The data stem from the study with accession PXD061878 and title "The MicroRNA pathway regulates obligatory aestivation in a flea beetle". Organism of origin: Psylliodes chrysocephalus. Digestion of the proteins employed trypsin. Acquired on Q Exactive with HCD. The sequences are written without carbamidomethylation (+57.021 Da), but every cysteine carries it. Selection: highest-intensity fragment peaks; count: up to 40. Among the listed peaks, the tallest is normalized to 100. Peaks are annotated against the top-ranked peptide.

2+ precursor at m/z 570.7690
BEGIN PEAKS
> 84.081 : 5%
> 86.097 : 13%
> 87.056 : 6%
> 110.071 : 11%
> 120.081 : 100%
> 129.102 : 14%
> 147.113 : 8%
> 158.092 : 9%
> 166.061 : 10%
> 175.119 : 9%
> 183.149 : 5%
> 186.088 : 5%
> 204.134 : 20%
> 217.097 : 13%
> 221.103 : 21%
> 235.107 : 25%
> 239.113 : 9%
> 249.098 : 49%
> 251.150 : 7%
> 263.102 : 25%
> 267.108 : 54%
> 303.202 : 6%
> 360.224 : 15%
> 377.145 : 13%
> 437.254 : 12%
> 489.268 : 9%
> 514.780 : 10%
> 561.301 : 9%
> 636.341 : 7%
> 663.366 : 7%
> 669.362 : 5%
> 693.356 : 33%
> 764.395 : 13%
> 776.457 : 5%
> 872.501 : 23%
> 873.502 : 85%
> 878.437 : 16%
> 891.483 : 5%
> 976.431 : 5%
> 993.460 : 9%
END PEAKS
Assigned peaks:
y1 +K	147.11
y2 +G	204.13
y3 +V	303.20
y4 +G	360.22
y5 +E	489.27
y6 +F	636.34
y7 +G	693.36
y8 +A	764.40
y9 +N	878.44
y10 +D	993.46
b2 +FD	263.10
b3 +N	377.15
y1-18	129.10
a2	235.11
int(NA-28)	158.09
int(NA)	186.09
Imm-K-17	84.08
Imm-N	87.06
Imm-F	120.08
Sequence: FDNAGFEGVGK (prob. 99%)
Monoisotopic mass: 1139.5247 Da | Intensity explained: 48% | Bond coverage: 10 of 10 | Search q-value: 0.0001 | Source protein: Enoyl-[acyl-carrier-protein] reductase, mitochondrial (PSYICH_LOCUS12190, A0A9P0D8H7) | Observed mass: 1139.523 Da | Order not fixed by the main ion series: none